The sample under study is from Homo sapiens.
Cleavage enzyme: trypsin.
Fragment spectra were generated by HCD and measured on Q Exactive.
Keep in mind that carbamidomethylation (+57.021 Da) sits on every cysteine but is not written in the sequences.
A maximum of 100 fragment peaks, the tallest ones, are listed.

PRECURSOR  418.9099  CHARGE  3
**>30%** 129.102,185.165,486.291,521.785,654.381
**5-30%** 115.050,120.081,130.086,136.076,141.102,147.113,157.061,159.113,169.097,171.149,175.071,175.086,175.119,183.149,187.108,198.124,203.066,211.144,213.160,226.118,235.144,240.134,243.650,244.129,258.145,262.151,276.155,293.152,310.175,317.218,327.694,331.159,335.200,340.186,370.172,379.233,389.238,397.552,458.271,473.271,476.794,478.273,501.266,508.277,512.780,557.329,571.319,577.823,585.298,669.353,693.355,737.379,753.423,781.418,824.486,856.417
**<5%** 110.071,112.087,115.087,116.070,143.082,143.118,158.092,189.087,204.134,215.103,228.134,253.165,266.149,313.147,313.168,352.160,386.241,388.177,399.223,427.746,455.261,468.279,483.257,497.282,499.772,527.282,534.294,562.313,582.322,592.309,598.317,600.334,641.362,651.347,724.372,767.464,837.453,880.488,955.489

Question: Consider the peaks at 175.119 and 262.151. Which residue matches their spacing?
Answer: The difference is 87.032, which corresponds to serine (S), residue mass 87.032.

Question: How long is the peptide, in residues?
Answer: 11 residues.

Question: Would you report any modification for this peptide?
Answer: Modifications to report: none.

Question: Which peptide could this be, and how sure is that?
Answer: LVSTLRPPESR, 0.99

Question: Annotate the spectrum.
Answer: y9++ = 521.785 | a2 = 185.165 | y2 = 262.151 | y5 = 585.298 | y10++ = 571.319 | y1 = 175.119 | STLR internal = 458.271 | b2 = 213.160 | y9-H2O++ = 512.780 | y8++ = 478.273 | y5++ = 293.152 | y10-H2O++ = 562.313 | y1-NH3 = 158.092 | y6-NH3 = 724.372 | R-NH3 immonium = 112.087 | y7-NH3 = 837.453 | y7++ = 427.746

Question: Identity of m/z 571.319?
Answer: m/z 571.319 is labelled y10++, which refers to the last 10 residues (VSTLRPPESR), charge 2+.

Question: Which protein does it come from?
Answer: Peptidyl-glycine alpha-amidating monooxygenase (PAM, P19021), residues 464 to 474.

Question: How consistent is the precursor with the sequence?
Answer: The theoretical value, m/z 418.9103, yields a relative error of -1.0 ppm.